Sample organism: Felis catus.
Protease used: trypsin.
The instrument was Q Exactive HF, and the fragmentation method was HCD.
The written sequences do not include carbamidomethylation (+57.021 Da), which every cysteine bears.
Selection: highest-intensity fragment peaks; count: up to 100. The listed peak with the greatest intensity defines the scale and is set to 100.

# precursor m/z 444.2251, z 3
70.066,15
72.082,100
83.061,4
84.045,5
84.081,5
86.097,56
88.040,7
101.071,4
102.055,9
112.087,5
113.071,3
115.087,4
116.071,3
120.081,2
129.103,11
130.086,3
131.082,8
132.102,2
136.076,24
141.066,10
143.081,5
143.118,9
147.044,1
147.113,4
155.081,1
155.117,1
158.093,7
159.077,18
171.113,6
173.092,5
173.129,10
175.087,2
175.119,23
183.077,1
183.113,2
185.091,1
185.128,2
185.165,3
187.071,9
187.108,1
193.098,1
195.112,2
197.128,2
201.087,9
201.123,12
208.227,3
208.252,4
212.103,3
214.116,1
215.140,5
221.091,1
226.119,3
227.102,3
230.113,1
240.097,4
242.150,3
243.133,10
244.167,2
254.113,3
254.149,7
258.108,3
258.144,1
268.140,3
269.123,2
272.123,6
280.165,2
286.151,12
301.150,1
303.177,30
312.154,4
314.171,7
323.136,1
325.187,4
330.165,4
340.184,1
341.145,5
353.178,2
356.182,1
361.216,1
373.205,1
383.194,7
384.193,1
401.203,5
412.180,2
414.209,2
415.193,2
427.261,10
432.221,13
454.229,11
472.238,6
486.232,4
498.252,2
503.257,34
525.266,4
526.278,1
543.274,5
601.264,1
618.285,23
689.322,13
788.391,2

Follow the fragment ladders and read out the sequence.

Precursor m/z 444.2251 at 3+ works out to 1329.653 Da neutral mass.

Starting from water plus a proton (19.018), the y series reads from the C-terminus:
y1 175.119: +156.101 = R
y2 303.177: +128.058 = Q
y3 432.221: +129.044 = E
y4 503.257: +71.036 = A
y5 618.285: +115.028 = D
y6 689.322: +71.037 = A
y7 788.391: +99.069 = V
Last y ion to MH+: 542.27 = a gap, not read here

The b ions, taken from the N-terminus, build up from a proton (1.007):
b2 159.077: +158.070 = a gap that may be A + S, or G + T (this step gives no order)
b4 401.203: +242.126 = a gap that may be E + L/I, or K + N (this step gives no order)
b5 472.238: +71.035 = A
b6 543.274: +71.036 = A

Together the steps give (158.070 Da)(242.126 Da)AAVADAEQR, with each open stretch written as its mass.

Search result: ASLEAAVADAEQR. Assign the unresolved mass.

AS weighs 158.069, for the gap of 158.070.
LE weighs 242.127, for the gap of 242.126.
Whole peptide: calculated 1329.652 Da, measured 1329.653.

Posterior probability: 0.99
What each peak is:
72.082 imm. V
86.097 imm. L/I
503.257 y4
303.177 y2
618.285 y5
175.119 y1
159.077 b2
689.322 y6
432.221 y3
201.123 internal SL
286.151 y2-17
454.229 b5-18
243.133 internal LE
173.129 internal SL-28
141.066 b2-18
201.087 internal EA
187.071 internal AD
102.055 imm. E
143.118 internal AV-28
131.082 a2
383.194 b4-18
88.040 imm. D
314.171 internal LEA
254.149 b3-18
158.093 y1-17
171.113 internal AV
472.238 b5
272.123 internal EAA
543.274 b6
215.140 internal LE-28
401.203 b4
84.045 imm. E-18
112.087 imm. R-17
173.092 internal EA-28
143.081 internal AA
115.087 internal AA-28
101.071 imm. Q
330.165 internal SLE
525.266 b6-18
312.154 internal SLE-18
486.232 y4-17
240.097 internal EQ-18
254.113 internal EAA-18
258.108 internal EQ
242.150 internal AAV
183.113 internal SL-18
788.391 y7
244.167 a3
414.209 y3-18
415.193 y3-17
183.077 internal EA-18
230.113 internal EQ-28
601.264 y5-17